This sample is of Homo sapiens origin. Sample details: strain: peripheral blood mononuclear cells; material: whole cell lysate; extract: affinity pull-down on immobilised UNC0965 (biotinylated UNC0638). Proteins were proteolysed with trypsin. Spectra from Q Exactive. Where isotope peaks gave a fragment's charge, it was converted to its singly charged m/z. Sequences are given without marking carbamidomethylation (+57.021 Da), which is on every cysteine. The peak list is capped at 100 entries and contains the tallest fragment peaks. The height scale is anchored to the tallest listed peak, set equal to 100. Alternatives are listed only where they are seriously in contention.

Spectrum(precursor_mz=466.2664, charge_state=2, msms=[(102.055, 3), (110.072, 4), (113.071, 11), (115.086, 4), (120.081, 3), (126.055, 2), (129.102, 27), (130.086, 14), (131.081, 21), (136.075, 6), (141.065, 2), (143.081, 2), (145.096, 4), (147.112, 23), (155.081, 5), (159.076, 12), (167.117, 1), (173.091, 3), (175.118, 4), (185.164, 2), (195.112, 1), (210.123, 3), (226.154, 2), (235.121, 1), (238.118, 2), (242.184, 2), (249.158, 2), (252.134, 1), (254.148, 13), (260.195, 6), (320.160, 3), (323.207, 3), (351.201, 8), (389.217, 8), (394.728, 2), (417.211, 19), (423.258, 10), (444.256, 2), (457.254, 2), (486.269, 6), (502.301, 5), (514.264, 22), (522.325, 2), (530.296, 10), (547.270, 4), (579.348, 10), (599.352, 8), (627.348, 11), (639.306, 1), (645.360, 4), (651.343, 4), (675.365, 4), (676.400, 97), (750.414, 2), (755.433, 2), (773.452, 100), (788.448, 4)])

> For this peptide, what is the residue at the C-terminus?
Lysine, symbol K.

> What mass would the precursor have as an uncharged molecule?
930.518 Da, found by subtracting 1.00728 from the m/z and multiplying the difference by 2.

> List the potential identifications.
GTPPGVYIK, near certain

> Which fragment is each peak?
y1 +K (147.11), y2 +I (260.20), y3 +Y (423.26), y4 +V (522.33), y5 +G (579.35), y6 +P (676.40), y7 +P (773.45), b2 +GT (159.08), y1-H2O (129.10), y1-NH3 (130.09), y2-H2O (242.18), b2-H2O (141.07), b3-H2O (238.12), a2 (131.08), precursor-H2O++ (457.25), internal PG (155.08), internal PP-CO (167.12), internal PP (195.11), internal PPG (252.13), internal PGV (254.15), internal GVY (320.16), internal PPGV (351.20), internal PGVY (417.21), internal PPGVY (514.26), internal PGVYI (530.30), internal PPGVYI (627.35), immonium Y (136.08)

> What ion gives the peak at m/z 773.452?
m/z 773.452 = y7; the last 7 residues (PPGVYIK), charge 1+.

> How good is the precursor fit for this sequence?
The expected m/z is 466.2660, making the error +0.8 ppm.